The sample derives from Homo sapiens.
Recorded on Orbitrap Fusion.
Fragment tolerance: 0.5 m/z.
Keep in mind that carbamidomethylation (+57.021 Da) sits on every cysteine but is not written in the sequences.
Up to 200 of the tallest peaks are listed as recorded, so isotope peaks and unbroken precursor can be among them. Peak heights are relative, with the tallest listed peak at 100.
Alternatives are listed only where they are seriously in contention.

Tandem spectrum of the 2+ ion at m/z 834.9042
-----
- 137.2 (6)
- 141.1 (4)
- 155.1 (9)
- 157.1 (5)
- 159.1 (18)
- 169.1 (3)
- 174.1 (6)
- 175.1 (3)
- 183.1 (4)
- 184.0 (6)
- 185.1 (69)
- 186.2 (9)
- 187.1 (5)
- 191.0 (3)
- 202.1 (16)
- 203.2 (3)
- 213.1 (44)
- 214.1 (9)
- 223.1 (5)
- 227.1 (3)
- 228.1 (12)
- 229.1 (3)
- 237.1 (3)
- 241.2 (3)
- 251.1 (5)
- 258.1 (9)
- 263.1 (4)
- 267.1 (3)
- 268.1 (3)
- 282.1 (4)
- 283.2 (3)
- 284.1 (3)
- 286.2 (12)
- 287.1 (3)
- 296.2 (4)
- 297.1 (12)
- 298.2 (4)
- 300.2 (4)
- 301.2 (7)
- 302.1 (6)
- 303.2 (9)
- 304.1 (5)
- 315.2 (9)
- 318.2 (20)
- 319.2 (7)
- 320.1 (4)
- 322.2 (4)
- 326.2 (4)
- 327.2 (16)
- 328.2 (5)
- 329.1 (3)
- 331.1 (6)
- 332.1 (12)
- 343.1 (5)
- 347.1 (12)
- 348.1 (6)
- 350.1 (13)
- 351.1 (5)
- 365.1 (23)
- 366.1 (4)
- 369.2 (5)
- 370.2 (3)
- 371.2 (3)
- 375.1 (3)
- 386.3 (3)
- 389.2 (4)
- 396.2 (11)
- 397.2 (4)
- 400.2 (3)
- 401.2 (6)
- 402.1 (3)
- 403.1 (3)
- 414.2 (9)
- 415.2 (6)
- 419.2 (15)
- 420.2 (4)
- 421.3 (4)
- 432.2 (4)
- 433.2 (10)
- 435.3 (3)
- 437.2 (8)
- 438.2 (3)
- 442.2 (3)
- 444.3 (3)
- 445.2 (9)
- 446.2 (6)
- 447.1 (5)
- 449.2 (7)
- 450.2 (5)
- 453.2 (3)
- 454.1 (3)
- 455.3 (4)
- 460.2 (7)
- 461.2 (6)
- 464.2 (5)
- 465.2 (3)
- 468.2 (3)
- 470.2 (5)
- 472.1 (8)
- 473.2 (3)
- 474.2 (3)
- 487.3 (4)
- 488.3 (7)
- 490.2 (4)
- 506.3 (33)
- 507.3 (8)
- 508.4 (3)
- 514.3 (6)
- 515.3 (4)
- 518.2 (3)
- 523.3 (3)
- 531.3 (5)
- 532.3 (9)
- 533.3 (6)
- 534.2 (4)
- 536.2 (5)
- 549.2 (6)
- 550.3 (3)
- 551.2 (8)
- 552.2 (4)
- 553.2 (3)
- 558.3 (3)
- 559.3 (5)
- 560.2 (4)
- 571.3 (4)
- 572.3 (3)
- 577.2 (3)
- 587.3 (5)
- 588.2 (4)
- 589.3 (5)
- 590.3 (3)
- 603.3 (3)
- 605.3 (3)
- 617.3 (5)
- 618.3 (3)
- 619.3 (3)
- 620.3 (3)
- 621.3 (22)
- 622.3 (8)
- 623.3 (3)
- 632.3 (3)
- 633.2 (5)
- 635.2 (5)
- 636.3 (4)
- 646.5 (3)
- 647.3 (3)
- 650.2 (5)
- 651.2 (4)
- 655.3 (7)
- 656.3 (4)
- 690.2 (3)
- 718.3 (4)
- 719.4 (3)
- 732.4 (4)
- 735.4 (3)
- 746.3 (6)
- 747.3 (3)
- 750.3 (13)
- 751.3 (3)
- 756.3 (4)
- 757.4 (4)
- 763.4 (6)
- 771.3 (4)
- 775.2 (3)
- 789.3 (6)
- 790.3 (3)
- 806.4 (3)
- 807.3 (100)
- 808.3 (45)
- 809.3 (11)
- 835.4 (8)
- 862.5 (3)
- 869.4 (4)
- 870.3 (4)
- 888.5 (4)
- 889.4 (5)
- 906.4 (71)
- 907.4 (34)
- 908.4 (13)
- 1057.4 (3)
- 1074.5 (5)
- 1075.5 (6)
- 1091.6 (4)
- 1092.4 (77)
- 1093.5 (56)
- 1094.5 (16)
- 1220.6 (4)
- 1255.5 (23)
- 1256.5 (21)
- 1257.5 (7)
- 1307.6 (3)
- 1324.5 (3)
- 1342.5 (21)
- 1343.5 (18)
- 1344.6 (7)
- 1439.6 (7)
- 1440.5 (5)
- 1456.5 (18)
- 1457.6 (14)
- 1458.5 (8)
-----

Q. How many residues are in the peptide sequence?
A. Length: 14 residues.

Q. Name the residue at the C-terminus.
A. Lysine, symbol K.

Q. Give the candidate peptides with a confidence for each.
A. VLNSYWVGEDSTYK[Label:13C(6)15N(2)] 0.99

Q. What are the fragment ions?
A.
y1+: 155.1
imm. W: 159.1
a2+: 185.1
b2+: 213.1
y2+: 318.2
b3+: 327.2
b4-H2O+: 396.2
y3-H2O+: 401.2
b4+: 414.2
y3+: 419.2
y3+ 13C: 420.2
y4-H2O+: 488.3
y4+: 506.3
y4+ 13C: 507.3
b5-H2O+: 559.3
b5+: 577.2
y5-H2O+: 603.3
y5+: 621.3
y5+ 13C: 622.3
a6+: 735.4
b6-NH3+: 746.3
b6-NH3+ 13C: 747.3
y6+: 750.3
y6+ 13C: 751.3
b6+: 763.4
y7-H2O+: 789.3
y7+: 807.3
y7+ 13C: 808.3
b7+: 862.5
y8-NH3+: 889.4
y8+: 906.4
y8+ 13C: 907.4
y9-H2O+: 1074.5
y9-NH3+: 1075.5
y9+: 1092.4
y9+ 13C: 1093.5
y10+: 1255.5
y10+ 13C: 1256.5
y11+: 1342.5
y11+ 13C: 1343.5
y12-NH3+: 1439.6
y12-NH3+ 13C: 1440.5
y12+: 1456.5
y12+ 13C: 1457.6

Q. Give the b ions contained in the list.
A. b2, b3, b4, b5, b6 and b7.

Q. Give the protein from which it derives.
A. Large ribosomal subunit protein eL15 (RPL15, P61313), residues 115 to 128.

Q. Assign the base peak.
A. m/z 807.3 = y7+; the last 7 residues (GEDSTYK), charge 1+.